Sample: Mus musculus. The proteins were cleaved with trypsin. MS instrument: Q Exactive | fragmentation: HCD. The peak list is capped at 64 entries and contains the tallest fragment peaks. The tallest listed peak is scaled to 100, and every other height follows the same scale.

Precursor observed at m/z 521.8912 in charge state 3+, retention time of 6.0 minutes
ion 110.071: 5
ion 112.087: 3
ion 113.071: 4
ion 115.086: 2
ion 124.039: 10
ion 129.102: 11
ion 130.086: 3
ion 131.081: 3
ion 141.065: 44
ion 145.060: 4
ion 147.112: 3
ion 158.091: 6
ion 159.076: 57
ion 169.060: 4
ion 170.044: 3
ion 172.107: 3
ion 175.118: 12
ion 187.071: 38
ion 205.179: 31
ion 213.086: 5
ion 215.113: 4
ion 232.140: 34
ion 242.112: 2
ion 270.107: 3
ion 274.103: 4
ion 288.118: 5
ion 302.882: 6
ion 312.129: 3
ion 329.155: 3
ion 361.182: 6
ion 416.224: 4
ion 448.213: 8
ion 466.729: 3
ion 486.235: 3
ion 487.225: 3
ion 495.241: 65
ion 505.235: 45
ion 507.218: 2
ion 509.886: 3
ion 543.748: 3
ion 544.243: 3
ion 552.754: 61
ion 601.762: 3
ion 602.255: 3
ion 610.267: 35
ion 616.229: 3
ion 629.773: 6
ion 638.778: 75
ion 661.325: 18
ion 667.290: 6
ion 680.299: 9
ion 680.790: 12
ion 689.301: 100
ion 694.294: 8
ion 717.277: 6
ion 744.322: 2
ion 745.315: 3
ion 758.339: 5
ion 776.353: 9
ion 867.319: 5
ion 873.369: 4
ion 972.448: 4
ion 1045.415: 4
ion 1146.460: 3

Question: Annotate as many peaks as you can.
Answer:
| m/z | ion |
|---|---|
| 175.118 | y1 +R |
| 232.140 | y2 +G |
| 361.182 | y3 +E |
| 448.213 | y4 +S |
| 505.235 | y5 +G |
| 661.325 | y7 +GV |
| 776.353 | y8 +D |
| 466.729 | y9(2+) +R |
| 495.241 | y10(2+) +G |
| 552.754 | y11(2+) +D |
| 610.267 | y12(2+) +D |
| 638.778 | y13(2+) +G |
| 689.301 | y14(2+) +T |
| 187.071 | b2 +GE |
| 288.118 | b3 +T |
| 158.091 | y1-NH3 |
| 215.113 | y2-NH3 |
| 487.225 | y5-H2O |
| 758.339 | y8-H2O |
| 972.448 | y10-NH3 |
| 486.235 | y10-H2O(2+) |
| 543.748 | y11-H2O(2+) |
| 544.243 | y11-NH3(2+) |
| 629.773 | y13-H2O(2+) |
| 680.299 | y14-H2O(2+) |
| 680.790 | y14-NH3(2+) |
| 745.315 | y15-NH3(2+) |
| 169.060 | b2-H2O |
| 270.107 | b3-H2O |
| 159.076 | a2 |
| 145.060 | int. GS |
| 274.103 | int. TGD |
| 329.155 | int. DGR |
| 112.087 | immonium R-NH3 |

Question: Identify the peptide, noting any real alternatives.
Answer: GETGDDGRDGVGSEGR
ID confidence: 99%

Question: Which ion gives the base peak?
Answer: The ion y14(2+) gives the peak at m/z 689.301; it corresponds to the last 14 residues (TGDDGRDGVGSEGR), charge 2+.

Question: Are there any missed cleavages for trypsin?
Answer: 1: after R8.